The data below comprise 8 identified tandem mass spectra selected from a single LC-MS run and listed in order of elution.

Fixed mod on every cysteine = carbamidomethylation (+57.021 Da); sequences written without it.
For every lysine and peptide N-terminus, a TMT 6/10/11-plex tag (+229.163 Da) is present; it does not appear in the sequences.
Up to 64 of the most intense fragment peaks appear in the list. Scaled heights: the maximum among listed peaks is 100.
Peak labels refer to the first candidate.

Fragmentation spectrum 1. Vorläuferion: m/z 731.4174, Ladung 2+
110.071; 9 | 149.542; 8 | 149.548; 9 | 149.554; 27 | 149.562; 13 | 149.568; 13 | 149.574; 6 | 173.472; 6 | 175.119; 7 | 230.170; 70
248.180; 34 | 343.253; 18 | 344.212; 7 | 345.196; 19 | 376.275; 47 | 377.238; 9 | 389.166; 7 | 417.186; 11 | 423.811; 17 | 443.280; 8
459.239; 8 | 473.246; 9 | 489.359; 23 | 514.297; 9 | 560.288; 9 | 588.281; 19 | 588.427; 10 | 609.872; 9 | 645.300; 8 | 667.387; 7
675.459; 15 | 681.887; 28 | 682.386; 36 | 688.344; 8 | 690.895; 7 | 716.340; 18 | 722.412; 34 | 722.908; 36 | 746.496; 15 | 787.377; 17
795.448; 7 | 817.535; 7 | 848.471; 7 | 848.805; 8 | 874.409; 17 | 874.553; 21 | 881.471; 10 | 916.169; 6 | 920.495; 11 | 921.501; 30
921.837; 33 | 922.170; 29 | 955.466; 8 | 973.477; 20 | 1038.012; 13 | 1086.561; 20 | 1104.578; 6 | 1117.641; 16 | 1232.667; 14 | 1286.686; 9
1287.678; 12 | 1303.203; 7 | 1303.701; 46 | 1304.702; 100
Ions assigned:
230.170  intact tag
345.196  b1
376.275  y1
459.239  b2
489.359  y2
560.288  a3
588.281  b3
588.427  y3
645.300  b4
675.459  y4
688.344  a5
716.340  b5
722.412  prec-H2O++
722.908  prec-NH3++
746.496  y5
787.377  b6
817.535  y6
874.409  b7
874.553  y7
955.466  b8-H2O
973.477  b8
1086.561  b9
1117.641  y9
Proposed sequence: DNEGAASVLK
Certainty: almost certain

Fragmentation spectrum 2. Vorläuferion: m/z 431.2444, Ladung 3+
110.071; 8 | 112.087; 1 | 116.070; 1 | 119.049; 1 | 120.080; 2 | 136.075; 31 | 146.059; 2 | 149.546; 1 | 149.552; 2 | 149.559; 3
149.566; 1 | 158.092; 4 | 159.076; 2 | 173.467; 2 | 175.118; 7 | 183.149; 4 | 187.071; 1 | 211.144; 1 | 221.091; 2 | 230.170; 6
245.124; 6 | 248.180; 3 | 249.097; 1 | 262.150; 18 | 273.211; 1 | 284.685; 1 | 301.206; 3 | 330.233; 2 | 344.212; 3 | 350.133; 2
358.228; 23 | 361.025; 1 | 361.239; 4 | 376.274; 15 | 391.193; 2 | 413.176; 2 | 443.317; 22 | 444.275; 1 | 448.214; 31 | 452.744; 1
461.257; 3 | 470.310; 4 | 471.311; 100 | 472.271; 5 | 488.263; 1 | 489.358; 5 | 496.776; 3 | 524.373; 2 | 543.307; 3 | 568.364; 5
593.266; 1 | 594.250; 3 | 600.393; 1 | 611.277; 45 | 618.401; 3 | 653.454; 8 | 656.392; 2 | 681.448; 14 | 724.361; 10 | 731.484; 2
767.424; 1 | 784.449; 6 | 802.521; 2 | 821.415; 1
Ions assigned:
112.087  Imm-R-NH3
136.075  Imm-Y
158.092  y1-NH3
159.076  internal GE-CO
175.118  y1
183.149  internal LP-CO
187.071  internal GE
211.144  internal LP
221.091  internal YG
230.170  intact tag
245.124  y2-NH3
262.150  y2
273.211  a1
301.206  b1
330.233  a2
350.133  internal YGE
358.228  b2
391.193  y3
443.317  a3
448.214  y4
471.311  b3
568.364  b4
593.266  y5-H2O
594.250  y5-NH3
611.277  y5
653.454  a5
681.448  b5
724.361  y6
821.415  y7
Proposed sequence: AGLPLYGESR
Certainty: almost certain

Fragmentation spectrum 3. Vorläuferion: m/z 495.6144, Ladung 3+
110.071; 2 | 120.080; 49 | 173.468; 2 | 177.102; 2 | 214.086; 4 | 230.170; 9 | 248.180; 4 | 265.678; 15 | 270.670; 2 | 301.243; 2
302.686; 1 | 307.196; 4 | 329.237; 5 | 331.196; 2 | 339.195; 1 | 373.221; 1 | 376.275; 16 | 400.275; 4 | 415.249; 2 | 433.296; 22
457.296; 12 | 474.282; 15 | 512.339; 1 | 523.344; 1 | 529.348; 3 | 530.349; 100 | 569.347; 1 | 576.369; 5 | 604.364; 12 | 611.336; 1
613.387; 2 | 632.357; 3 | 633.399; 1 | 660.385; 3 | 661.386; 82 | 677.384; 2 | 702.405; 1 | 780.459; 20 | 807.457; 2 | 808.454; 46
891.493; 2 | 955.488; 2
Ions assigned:
120.080  Imm-F
230.170  intact tag
265.678  y3++
301.243  a1
307.196  y4-CH4SO++
329.237  b1
339.195  y4++
376.275  y1
400.275  b2
433.296  y2
457.296  b3
474.282  prec-CH4SO+++
512.339  y3-H2O
530.349  y3
576.369  a4
604.364  b4
613.387  y4-CH4SO
661.386  b5
677.384  y4
780.459  a6
808.454  b6
891.493  b7-CH4SO
955.488  b7
Proposed sequence: VAGFGFM[Oxidation]PGK
Certainty: almost certain

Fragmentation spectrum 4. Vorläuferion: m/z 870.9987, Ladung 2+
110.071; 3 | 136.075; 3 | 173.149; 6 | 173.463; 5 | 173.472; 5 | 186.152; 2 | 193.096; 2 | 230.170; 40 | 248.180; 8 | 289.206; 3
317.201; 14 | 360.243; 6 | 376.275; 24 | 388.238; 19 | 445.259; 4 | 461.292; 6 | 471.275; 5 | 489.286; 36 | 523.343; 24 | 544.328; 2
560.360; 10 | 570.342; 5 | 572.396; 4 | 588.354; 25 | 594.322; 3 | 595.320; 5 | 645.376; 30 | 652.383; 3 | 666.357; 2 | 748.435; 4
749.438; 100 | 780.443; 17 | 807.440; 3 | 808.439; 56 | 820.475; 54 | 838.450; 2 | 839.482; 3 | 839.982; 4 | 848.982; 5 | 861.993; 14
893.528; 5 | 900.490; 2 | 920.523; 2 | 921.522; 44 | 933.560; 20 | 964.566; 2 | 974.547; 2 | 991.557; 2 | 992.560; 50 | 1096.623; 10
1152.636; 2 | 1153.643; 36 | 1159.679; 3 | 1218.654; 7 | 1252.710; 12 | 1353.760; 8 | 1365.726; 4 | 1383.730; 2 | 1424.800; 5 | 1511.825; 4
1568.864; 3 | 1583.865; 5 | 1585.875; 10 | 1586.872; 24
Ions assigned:
136.075  Imm-Y
230.170  intact tag
289.206  a1
317.201  b1
360.243  a2
376.275  y1
388.238  b2
461.292  a3
471.275  b3-H2O
489.286  b3
523.343  y2
560.360  a4
570.342  b4-H2O
588.354  b4
645.376  b5
652.383  y3
749.438  y4
780.443  a6
808.439  b6
820.475  y5
861.993  prec-H2O++
893.528  a7
921.522  b7
933.560  y6
964.566  a8
974.547  b8-H2O
992.560  b8
1096.623  y7
1153.643  y8
1218.654  b10
1252.710  y9
1353.760  y10
1365.726  b11
1424.800  y11
Proposed sequence: SATVGYIAPEFK
Certainty: almost certain

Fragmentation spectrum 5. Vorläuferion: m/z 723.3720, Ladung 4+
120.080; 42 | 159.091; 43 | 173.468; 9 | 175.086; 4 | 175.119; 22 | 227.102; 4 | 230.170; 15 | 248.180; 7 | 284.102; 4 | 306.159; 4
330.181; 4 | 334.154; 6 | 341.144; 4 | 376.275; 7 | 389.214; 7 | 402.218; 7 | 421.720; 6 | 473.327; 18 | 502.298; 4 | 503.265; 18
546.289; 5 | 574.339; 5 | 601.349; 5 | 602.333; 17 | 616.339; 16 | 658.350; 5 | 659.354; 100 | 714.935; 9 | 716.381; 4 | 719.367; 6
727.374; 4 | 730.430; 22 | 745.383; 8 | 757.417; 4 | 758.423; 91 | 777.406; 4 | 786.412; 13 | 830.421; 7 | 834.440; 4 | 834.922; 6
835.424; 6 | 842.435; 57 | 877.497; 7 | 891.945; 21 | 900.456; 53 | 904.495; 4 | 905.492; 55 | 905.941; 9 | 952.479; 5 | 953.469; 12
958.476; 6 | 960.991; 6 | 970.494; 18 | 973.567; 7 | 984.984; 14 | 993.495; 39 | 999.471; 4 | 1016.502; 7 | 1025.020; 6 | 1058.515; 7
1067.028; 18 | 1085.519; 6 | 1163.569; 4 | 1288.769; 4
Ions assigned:
120.080  Imm-F
159.091  Imm-W
175.119  y1
227.102  internal PE
230.170  intact tag
306.159  internal FW-CO
334.154  internal FW
341.144  internal DQP
389.214  y3
402.218  b2
421.720  y7++
502.298  y4
503.265  b3
574.339  a4
601.349  internal NEK
602.333  b4
616.339  y5
659.354  b5
716.381  internal NEKD
727.374  y6-H2O
730.430  a6
745.383  y6
758.423  b6
777.406  y11-H2O++
786.412  y11++
830.421  y19+++
834.922  y12-NH3++
835.424  y12-NH3++ M+1
842.435  y7
877.497  a7
891.945  y13-NH3++
900.456  y13++
905.492  b7
952.479  y8-H2O
953.469  y8-NH3
960.991  b13++
970.494  y8
984.984  y14-NH3++
993.495  y14++
1016.502  b14-NH3++
1025.020  b14++
1058.515  y15-NH3++
1067.028  y15++
1085.519  y9
Proposed sequence: GDTVGVFWNNEKDQPENIVDR
Certainty: almost certain

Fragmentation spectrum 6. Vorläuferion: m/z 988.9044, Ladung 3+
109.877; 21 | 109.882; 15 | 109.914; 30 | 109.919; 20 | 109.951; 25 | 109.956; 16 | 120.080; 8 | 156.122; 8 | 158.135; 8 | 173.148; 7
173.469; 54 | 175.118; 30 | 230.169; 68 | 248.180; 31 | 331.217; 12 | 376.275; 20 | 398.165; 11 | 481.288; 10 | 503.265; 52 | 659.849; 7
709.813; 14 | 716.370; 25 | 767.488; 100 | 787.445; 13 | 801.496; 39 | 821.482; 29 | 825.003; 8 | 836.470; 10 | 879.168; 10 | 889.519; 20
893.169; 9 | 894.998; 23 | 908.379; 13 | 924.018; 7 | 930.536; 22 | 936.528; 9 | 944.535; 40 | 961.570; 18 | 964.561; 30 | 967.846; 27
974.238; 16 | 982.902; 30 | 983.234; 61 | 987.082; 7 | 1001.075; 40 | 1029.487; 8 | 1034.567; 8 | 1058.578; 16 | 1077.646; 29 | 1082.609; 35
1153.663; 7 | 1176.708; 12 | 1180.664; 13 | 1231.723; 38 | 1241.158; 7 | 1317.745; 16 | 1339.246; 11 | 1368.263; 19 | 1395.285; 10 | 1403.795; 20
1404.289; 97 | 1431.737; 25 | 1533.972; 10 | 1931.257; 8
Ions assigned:
120.080  Imm-F
175.118  y1
230.169  intact tag
331.217  b1
481.288  b5++
503.265  b3
716.370  b9++
767.488  y11++
801.496  y7
821.482  y17+++
825.003  y12++
889.519  y13++
894.998  b10++
944.535  b11++
961.570  b5
964.561  y8
982.902  prec-H2O+++
983.234  prec-NH3+++
1001.075  b12++
1077.646  y9
1082.609  b13++
1176.708  y10
1180.664  b15++
1231.723  y17++
1317.745  y19++
1339.246  b18++
1431.737  b9
1533.972  y11
Proposed sequence: TGDTKPEEDKVIYPVFLGLR
Certainty: almost certain

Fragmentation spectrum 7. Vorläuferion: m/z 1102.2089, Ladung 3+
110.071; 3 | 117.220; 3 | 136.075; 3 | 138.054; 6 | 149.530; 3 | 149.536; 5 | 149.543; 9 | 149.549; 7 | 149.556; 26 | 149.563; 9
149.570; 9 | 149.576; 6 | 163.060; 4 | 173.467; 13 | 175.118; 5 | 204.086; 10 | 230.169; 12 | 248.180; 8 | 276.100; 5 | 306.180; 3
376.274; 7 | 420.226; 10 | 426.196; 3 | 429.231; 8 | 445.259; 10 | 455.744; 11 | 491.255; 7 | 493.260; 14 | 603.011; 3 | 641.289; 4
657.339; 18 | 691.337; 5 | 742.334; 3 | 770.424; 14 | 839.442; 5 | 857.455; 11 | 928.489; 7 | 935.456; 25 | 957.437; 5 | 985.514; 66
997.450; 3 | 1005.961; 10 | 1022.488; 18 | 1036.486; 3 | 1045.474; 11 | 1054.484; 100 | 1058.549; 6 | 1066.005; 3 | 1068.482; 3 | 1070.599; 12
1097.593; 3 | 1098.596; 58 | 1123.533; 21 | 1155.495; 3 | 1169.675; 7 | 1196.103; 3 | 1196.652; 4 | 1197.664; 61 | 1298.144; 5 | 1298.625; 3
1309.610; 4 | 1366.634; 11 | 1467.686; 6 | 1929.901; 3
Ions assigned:
175.118  y1
230.169  intact tag
426.196  internal PPGSS
445.259  b2
491.255  y4
657.339  b4
691.337  y6
770.424  b5
839.442  b6-H2O
857.455  b6
928.489  b7
935.456  y8
957.437  y18++
985.514  b8
997.450  y19-NH3++
1005.961  y19++
1022.488  y9
1045.474  y20-H2O++
1054.484  y20++
1070.599  a9
1098.596  b9
1123.533  y10
1169.675  a10
1197.664  b10
1309.610  y11
1366.634  y12
1467.686  y13
Proposed sequence: NTPDLSAGLVPPGSSSQTGWTSPFAEQTSR
Certainty: almost certain

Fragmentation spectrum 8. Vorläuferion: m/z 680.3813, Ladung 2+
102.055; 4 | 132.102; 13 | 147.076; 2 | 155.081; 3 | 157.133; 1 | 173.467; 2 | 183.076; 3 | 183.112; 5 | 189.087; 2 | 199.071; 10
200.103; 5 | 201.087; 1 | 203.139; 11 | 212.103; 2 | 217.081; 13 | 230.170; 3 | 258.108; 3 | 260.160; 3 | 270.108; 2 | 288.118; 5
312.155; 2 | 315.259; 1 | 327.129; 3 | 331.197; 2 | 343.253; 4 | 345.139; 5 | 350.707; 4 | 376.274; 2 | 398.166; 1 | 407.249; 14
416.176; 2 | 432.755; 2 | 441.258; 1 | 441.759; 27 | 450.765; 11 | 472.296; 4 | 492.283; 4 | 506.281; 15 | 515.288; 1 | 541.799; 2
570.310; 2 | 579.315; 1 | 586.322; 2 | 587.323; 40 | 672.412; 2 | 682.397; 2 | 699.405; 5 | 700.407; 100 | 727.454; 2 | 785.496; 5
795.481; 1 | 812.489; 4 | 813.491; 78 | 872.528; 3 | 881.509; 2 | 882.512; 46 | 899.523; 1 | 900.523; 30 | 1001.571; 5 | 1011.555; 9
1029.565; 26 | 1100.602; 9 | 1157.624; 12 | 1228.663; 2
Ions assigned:
102.055  Imm-E
132.102  y1
183.076  internal EA-H2O
189.087  internal SE-CO
199.071  internal SE-H2O
200.103  internal AGA
201.087  internal EA
203.139  y2
217.081  internal SE
230.170  intact tag
258.108  internal EAG
260.160  y3
270.108  internal SEA-H2O
288.118  internal SEA
315.259  a1
331.197  y4
343.253  b1
345.139  internal SEAG
472.296  b2
587.323  b3
672.412  a4
682.397  b4-H2O
700.407  b4
785.496  a5
795.481  b5-H2O
813.491  b5
872.528  a6
882.512  b6-H2O
900.523  b6
1001.571  a7
1011.555  b7-H2O
1029.565  b7
1100.602  b8
1157.624  b9
1228.663  b10
Proposed sequence: IEDLLSEAGAL
Certainty: almost certain

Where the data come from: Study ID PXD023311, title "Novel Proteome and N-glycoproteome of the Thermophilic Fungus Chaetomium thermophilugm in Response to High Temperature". The origin of the sample is Thermochaetoides thermophila. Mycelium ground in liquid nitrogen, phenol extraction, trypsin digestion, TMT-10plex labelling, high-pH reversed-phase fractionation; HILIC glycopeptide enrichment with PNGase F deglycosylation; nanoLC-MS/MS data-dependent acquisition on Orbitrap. Recorded for this sample: strain: CGMCC 3.17990; material: mycelium; medium: CCM medium; time: 3 days growth; temperature: 30, 50 and 55 °C mixed in one TMT set; fraction: 10. Peptides were produced with trypsin as the protease. Note that the data were acquired on Q Exactive Plus with HCD fragmentation.